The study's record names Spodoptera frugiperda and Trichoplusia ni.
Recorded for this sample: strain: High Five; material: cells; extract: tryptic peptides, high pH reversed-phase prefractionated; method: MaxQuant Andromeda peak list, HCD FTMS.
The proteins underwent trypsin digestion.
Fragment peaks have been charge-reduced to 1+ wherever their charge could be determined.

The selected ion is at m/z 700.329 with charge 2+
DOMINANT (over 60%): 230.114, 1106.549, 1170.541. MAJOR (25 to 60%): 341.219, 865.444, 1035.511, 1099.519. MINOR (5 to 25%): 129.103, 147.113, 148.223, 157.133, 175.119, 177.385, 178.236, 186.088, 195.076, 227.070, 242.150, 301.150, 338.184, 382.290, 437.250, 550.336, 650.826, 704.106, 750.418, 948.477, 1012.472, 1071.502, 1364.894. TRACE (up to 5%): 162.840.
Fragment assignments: 175.119 is y_1 | 338.184 is y_2 | 437.250 is y_3 | 550.336 is y_4 | 750.418 is y_6 | 865.444 is y_7 | 1012.472 is y_8 | 1099.519 is y_9 | 1170.541 is y_10 | 230.114 is b_2 | 301.150 is b_3 | 948.477 is y_8-CH4SO | 1035.511 is y_9-CH4SO | 1106.549 is y_10-CH4SO
Peptide call: TQASM[+15.9949]DAEIVYR
Estimated confidence: confident
Mods: oxidation on M5
Chemical formula: C58H94N16O22S
Monoisotopic mass: 1398.6449 Da
Intensity explained: 71%
Bonds covered: 9 of 11
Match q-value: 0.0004
From protein: NEDD8-activating enzyme E1 regulatory subunit (LOC113495846, A0A7E5VQM0)
Protein's organism: Trichoplusia ni
Observed mass: 1398.643 Da